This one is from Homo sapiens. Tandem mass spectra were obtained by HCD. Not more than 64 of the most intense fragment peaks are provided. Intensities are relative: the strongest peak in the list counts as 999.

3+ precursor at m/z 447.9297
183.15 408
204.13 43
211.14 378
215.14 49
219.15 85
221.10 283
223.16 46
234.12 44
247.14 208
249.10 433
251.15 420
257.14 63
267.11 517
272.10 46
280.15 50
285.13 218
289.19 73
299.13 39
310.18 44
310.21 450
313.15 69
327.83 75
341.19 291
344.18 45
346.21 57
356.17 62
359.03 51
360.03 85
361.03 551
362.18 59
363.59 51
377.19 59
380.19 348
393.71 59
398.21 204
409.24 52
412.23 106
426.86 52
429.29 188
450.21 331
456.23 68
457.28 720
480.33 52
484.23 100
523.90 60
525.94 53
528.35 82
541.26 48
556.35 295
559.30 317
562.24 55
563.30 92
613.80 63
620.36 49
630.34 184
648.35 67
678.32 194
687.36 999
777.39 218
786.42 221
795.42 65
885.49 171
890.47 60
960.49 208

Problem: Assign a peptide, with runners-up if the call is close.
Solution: PIVFVVGAFAHGK - near certain, 99%

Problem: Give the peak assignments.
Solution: y2 +GK at 204.13 | y3 +H at 341.19 | y4 +A at 412.23 | y5 +F at 559.30 | y5^2+ at 280.15 | y6 +A at 630.34 | y7 +G at 687.36 | y7^2+ at 344.18 | y8 +V at 786.42 | y8^2+ at 393.71 | y9 +V at 885.49 | b2 +PI at 211.14 | b3 +V at 310.21 | b4 +F at 457.28 | b5 +V at 556.35 | a2 at 183.15 | a4 at 429.29 | VF-CO internal at 219.15 | VF internal at 247.14 | VFV internal at 346.21 | FAH internal at 356.17

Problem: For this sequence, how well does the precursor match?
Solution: The expected m/z is 447.9274, making the error +5.0 ppm.

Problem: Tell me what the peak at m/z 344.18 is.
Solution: That peak, m/z 344.18, is y7^2+: the last 7 residues (GAFAHGK), charge 2+.

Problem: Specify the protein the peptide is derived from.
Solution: Ribosomal RNA small subunit methyltransferase NEP1 (EMG1, Q92979), residues 195 to 207.